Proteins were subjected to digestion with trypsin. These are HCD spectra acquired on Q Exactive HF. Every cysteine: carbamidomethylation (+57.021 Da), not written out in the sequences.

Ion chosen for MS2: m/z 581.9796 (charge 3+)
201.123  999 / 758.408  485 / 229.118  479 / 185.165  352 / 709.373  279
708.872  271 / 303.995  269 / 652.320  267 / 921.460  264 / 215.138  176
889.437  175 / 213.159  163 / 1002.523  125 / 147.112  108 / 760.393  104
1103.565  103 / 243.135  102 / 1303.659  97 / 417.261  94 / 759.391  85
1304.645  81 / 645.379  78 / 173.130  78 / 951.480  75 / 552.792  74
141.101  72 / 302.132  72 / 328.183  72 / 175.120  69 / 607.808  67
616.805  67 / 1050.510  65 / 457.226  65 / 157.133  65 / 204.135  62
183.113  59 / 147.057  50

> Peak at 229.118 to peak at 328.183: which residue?
Between the peaks lies a gap of 99.065, matching valine (V), for which the residue mass is 99.068.

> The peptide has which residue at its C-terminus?
Lysine, symbol K.

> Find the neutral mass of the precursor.
1742.917 Da, obtained as 3 × (m/z − 1.00728).

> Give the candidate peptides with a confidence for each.
DIVIAETLEDLDRNK [probable]

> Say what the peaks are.
147.112: y1; 185.165: int IV-CO; 201.123: a2; 213.159: int IV; 215.138: int TL; 229.118: b2; 243.135: int LE; 302.132: int AET; 328.183: b3; 417.261: y3; 607.808: y10-H2O++; 616.805: y10++; 645.379: y5; 652.320: y11++; 708.872: y12++; 709.373: y12++ M+1; 758.408: y13++; 760.393: y6; 889.437: y7; 1002.523: y8; 1103.565: y9; 1303.659: y11

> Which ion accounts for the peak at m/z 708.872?
At m/z 708.872: y12++, corresponding to the last 12 residues (IAETLEDLDRNK), charge 2+.

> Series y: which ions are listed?
y1, y3, y5, y6, y7, y8, y9, y10, y11, y12 and y13.